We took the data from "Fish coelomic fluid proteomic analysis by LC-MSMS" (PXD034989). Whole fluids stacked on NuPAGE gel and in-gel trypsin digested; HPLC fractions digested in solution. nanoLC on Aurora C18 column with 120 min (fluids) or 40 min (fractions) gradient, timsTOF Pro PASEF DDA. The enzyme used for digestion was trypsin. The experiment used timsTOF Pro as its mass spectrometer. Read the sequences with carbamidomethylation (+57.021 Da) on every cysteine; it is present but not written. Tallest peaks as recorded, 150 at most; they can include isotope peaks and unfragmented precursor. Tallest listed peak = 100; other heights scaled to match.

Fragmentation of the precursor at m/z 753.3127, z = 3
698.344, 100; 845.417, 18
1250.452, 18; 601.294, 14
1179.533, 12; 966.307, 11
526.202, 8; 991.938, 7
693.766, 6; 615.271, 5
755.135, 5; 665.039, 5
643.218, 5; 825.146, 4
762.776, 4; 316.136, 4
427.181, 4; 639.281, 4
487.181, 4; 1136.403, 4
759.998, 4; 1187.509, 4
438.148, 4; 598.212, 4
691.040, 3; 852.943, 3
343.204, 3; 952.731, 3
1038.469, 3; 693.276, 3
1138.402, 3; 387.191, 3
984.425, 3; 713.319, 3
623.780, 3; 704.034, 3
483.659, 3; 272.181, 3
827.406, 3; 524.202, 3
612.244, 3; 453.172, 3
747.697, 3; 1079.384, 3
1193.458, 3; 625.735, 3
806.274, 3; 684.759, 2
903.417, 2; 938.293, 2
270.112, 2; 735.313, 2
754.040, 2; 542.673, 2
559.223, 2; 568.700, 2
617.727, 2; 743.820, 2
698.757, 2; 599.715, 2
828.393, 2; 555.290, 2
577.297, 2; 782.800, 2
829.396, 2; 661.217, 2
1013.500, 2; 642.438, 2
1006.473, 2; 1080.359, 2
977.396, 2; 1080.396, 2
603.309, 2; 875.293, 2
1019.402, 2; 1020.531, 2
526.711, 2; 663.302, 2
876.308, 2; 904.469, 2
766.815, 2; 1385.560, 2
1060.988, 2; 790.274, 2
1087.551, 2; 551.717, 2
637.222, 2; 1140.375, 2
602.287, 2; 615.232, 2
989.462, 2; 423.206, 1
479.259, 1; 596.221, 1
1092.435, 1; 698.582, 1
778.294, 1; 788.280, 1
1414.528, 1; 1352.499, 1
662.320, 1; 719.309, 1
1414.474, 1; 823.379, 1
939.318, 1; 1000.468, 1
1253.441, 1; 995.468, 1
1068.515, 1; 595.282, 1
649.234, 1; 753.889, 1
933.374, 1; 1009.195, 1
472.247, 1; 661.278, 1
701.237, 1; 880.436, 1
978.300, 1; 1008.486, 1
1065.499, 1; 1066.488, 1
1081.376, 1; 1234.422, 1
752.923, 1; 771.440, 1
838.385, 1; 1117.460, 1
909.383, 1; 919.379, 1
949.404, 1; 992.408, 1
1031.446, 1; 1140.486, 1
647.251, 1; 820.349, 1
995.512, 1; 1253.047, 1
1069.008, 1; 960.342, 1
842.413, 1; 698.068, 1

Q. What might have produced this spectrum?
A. {"CDTEHYCIGGGYFPEEAPR": "near certain"}

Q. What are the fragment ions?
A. 698.344 = y6+, 845.417 = y7+, 1250.452 = b11+, 601.294 = y5+, 1179.533 = y11+, 966.307 = b7+, 991.938 = y17++, 643.218 = b5+, 427.181 = internal PEEA, 1136.403 = b9+, 343.204 = y3+, 483.659 = b7++, 827.406 = y7-H2O+, 1079.384 = b8+, 1193.458 = b10+, 625.735 = b11++, 806.274 = b6+, 568.700 = b9++, 828.393 = y7-NH3+, 829.396 = y7-NH3+ M+1, 1080.396 = b8+ M+1, 423.206 = y7++, 788.280 = b6-H2O+, 472.247 = y4+, 1008.486 = y8+, 1065.499 = y9+

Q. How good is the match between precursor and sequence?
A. Calculated m/z: 753.3141; error: -1.9 ppm.